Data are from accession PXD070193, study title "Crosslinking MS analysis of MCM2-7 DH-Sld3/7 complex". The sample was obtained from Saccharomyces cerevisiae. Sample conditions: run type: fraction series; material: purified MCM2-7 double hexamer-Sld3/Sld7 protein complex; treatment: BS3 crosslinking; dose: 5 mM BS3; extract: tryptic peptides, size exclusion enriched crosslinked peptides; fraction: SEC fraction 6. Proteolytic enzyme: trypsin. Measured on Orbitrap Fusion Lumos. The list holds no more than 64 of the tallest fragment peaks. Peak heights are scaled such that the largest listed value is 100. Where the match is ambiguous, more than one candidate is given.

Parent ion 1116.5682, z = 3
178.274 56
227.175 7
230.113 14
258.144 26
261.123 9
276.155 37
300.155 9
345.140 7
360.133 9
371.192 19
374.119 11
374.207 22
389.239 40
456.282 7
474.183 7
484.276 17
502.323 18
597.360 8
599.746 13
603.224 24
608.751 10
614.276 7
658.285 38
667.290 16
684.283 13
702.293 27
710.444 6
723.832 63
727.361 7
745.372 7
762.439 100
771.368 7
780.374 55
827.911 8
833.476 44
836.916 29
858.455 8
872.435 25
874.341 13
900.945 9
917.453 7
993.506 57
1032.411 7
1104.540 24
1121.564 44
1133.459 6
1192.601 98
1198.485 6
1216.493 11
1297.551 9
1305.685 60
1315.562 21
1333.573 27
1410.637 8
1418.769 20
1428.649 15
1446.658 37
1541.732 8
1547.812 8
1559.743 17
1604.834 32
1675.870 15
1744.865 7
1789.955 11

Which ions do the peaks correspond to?
- 276.16: y2 +EK
- 389.24: y3 +I
- 502.32: y4 +L
- 762.44: y6 +PY
- 833.48: y7 +A
- 993.51: y8 +C(+57.02)
- 1121.56: y9 +Q
- 1192.60: y10 +A
- 1305.69: y11 +L
- 1418.77: y12 +I
- 1547.81: y13 +E
- 1604.83: y14 +G
- 1675.87: y15 +A
- 230.11: b2 +TQ
- 345.14: b3 +D
- 474.18: b4 +E
- 603.22: b5 +E
- 702.29: b6 +V
- 874.34: b8 +GD
- 1032.41: b10 +GT
- 1133.46: b11 +T
- 1333.57: b13 +TV
- 1446.66: b14 +I
- 1559.74: b15 +I
- 258.14: y2-H2O
- 1104.54: y9-NH3
- 684.28: b6-H2O
- 1216.49: b12-H2O
- 1315.56: b13-H2O
- 1428.65: b14-H2O
- 1541.73: b15-H2O
- 227.18: int(II)
- 261.12: int(PY)
- 300.16: int(GEI)
- 360.13: int(AQC(+57.02))
- 371.19: int(LAGE)
- 374.12: int(DEE)
- 374.21: int(PYL)

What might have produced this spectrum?
TQDEEVGDGTTTVIILAGEILAQC(+57.02)APYLIEK
Certainty: confident, 99%

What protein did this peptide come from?
T-complex protein 1 subunit gamma (CCT3, P39077), residues 84 to 114.

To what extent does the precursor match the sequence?
Against the calculated m/z of 1116.5691, the error is -0.8 ppm.

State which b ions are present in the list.
b2, b3, b4, b5, b6, b8, b10, b11, b13, b14 and b15.

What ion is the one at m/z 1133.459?
The signal at m/z 1133.459 is annotated b11: the first 11 residues (TQDEEVGDGTT), charge 1+.